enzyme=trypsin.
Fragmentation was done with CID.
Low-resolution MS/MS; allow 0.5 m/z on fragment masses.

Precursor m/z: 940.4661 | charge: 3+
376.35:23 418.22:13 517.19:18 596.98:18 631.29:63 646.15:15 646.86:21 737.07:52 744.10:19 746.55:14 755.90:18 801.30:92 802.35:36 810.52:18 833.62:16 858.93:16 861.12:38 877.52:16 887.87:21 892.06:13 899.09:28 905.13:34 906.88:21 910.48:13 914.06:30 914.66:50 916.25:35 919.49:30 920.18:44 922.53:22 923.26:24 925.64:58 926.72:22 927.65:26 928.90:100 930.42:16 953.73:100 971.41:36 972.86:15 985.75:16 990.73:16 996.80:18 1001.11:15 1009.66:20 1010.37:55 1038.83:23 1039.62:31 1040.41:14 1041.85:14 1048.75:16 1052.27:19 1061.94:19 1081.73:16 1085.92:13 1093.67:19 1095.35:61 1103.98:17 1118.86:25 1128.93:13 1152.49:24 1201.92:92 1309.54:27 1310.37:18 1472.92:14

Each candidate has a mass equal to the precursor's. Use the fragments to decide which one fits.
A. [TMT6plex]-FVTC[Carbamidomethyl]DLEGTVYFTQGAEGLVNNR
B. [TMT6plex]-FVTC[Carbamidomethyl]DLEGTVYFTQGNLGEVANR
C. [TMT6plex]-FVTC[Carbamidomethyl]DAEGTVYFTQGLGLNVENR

[TMT6plex]-FVTC[Carbamidomethyl]DAEGTVYFTQGLGLNVENR, choice C. The number of matched b and y ions is 4 for A, 3 for B and 14 for C.

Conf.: firm
Peak annotations:
y3: 418.22
y4: 517.19
y5: 631.29
b11(2+): 737.07
y6: 744.10
y13(2+): 755.90
y7: 801.30
y7 iso1: 802.35
b12(2+): 810.52
b13(2+): 861.12
y8: 914.66
b6: 923.26
b15(2+): 953.73
y9: 971.41
b16-H2O(2+): 1001.11
b16(2+): 1010.37
b17(2+): 1038.83
y19(2+): 1041.85
b7: 1052.27
b18-H2O(2+): 1085.92
b18(2+): 1095.35
b19(2+): 1152.49
b20(2+): 1201.92
b10: 1309.54
b10 iso1: 1310.37